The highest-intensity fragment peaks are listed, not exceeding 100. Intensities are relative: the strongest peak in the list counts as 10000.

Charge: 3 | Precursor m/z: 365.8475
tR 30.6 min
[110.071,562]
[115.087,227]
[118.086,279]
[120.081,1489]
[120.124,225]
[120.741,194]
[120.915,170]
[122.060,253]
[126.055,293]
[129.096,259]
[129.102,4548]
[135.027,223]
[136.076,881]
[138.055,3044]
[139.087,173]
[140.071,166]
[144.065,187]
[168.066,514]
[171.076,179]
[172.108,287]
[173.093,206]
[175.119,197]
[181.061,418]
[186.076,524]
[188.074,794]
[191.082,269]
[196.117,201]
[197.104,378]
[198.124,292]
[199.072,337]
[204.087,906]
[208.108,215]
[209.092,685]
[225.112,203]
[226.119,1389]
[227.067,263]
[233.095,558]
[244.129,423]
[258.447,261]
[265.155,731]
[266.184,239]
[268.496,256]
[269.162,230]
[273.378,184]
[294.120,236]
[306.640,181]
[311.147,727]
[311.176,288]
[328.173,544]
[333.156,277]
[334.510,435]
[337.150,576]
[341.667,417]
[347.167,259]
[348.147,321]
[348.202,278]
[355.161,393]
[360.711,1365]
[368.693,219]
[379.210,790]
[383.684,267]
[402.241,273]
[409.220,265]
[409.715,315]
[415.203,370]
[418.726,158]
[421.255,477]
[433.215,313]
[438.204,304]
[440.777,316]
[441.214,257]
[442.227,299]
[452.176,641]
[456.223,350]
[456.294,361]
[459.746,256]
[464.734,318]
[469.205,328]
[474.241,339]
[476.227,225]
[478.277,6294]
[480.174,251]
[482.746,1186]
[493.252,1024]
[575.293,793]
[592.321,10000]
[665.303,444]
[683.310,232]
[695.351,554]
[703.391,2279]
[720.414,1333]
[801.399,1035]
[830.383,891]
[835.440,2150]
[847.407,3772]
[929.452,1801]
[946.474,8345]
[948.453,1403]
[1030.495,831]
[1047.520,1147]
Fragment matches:
mz,ion
118.086,y1
120.081,immonium F
233.095,a2
244.129,internal DK
265.155,y2
328.173,internal NGR
360.711,y6++
409.220,y7-H2O++
409.715,y7-NH3++
421.255,y3
478.277,y4
482.746,y8++
575.293,y5-NH3
592.321,y5
703.391,y6-NH3
720.414,y6
835.440,y7
946.474,y8-H2O
Ranking: {"MEDKNGRFV": "99%"}
Modifications: none | Elemental formula: C46H74N14O15S | Theoretical neutral mass: 1094.5179 Da | Precursor error: +2.5 ppm | Explained intensity: 46% | Protein's organism: Homo sapiens | Observed mass: 1094.521 Da | Residues whose order the peaks leave open: none

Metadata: This sample is of Homo sapiens origin. Experimental condition: material: primary tumor tissue (large intestine); clinical group: mucinous adenocarcinoma; extract: HLA class I peptides (W6/32 immunoprecipitation). Digestion: none; peptides measured without protease treatment. Tandem mass spectra were obtained on Orbitrap Ascend.